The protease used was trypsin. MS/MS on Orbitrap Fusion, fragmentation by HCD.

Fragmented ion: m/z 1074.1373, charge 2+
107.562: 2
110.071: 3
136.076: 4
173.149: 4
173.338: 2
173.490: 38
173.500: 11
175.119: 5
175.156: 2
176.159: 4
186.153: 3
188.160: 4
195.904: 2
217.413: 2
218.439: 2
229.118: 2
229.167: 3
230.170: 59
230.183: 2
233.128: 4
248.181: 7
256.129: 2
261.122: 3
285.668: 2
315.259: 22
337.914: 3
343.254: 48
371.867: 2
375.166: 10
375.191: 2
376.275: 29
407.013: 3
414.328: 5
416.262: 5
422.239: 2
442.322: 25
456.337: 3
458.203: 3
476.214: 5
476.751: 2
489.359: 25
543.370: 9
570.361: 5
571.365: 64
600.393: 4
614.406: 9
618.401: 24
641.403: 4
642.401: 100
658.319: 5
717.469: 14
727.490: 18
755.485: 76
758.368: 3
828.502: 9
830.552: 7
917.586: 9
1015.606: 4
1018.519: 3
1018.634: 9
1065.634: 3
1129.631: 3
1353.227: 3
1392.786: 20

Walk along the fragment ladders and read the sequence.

The precursor ion (m/z 1074.1373, charge 2+) has a neutral mass of 2146.260 Da.

For the y series, read from the C-terminus and start from water plus a proton (19.018):
y1 376.275: +357.257 = K(+229.16)
y2 489.359: +113.084 = L/I
y3 618.401: +129.042 = E
y4 717.469: +99.068 = V
y5 830.552: +113.083 = L/I
y6 917.586: +87.034 = S
y7 1018.634: +101.048 = T
y ion 1392.786: +374.152 = an unread stretch
What is left from the last y ion to MH+: 754.48 = an unread stretch

The b series is read from the N-terminus and starts from a proton (1.007):
b1 343.254: +342.247 = L/I with the terminal +229.16
b2 442.322: +99.068 = V
b3 571.365: +129.043 = E
b4 642.401: +71.036 = A
b5 755.485: +113.084 = L/I
b7 1015.606: +260.121 = a gap consistent with L/I + M(+15.99), or P + Y

Joining the ladders at b 1015.606 and y 1018.634: 114.03 = N

These steps get as far as [TMT6plex]-LVEAL[260.121]NTSLVELK[TMT6plex], leaving the gaps open. L = Leu or Ile.

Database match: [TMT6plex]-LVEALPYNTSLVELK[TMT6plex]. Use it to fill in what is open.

The gap of 260.121 is PY, calculated 260.116.
Total: 2146.266 Da calculated, 2146.260 Da from the precursor.

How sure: 0.99
Peaks accounted for:
136.076: imm Y
229.118: int. VE
230.170: whole tag
233.128: int. PY-CO
261.122: int. PY
315.259: a_1
343.254: b_1
375.166: int. PYN
376.275: y_1
414.328: a_2
442.322: b_2
476.214: int. PYNT
489.359: y_2
543.370: a_3
571.365: b_3
600.393: y_3-H2O
614.406: a_4
618.401: y_3
642.401: b_4
717.469: y_4
727.490: a_5
755.485: b_5
830.552: y_5
917.586: y_6
1015.606: b_7
1018.634: y_7
1065.634: precursor-NH3++
1392.786: y_10